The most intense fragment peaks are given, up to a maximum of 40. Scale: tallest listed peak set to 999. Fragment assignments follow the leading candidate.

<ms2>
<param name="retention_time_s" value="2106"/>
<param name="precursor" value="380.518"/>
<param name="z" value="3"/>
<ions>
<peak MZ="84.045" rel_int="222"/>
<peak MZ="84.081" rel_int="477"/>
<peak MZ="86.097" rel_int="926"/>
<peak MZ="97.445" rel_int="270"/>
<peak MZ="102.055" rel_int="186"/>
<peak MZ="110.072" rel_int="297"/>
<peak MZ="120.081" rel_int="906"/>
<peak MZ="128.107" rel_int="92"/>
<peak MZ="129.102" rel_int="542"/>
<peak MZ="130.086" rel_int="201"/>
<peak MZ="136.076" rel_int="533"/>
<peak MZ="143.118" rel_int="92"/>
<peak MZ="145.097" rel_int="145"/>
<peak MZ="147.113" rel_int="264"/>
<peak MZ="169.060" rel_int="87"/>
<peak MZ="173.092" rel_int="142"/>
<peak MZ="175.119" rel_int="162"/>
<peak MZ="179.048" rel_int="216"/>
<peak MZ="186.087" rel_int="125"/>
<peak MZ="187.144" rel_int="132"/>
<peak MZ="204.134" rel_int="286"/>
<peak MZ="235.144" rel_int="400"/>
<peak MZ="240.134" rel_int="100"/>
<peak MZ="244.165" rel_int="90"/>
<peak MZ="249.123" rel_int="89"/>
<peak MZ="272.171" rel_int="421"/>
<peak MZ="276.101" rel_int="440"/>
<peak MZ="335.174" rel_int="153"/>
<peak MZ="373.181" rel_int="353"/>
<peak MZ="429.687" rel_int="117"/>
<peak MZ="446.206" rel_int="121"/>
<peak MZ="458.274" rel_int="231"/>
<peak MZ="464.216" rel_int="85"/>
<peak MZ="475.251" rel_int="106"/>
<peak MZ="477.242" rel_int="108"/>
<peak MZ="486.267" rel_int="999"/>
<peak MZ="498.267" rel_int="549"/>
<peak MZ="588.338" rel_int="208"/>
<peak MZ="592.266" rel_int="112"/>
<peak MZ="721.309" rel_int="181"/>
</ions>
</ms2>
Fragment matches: 84.045 [Imm-E-H2O], 84.081 [Imm-K-NH3], 102.055 [Imm-E], 120.081 [Imm-F], 129.102 [y1-H2O], 130.086 [y1-NH3], 147.113 [y1], 204.134 [y2], 249.123 [a2], 335.174 [y3], 446.206 [y4-H2O], 464.216 [y4]
Candidates:
#1 FEKEAAEMGK: 0.90
Modifications: none
Chemical formula: C49H78N12O17S
Intensity explained: 32%
Backbone bonds with an ion: 4 of 9
Measured neutral mass: 1138.532 Da
Stretches of unproven order: F1-A6

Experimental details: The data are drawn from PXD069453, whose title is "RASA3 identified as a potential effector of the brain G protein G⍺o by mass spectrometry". The sample originates from Mus musculus. The sample: material: whole brain lysate immunoprecipitate; treatment: control IgG IP; extract: gel plug in-gel tryptic digest. The proteins were cleaved with trypsin. Data were collected with HCD fragmentation on Q Exactive Plus.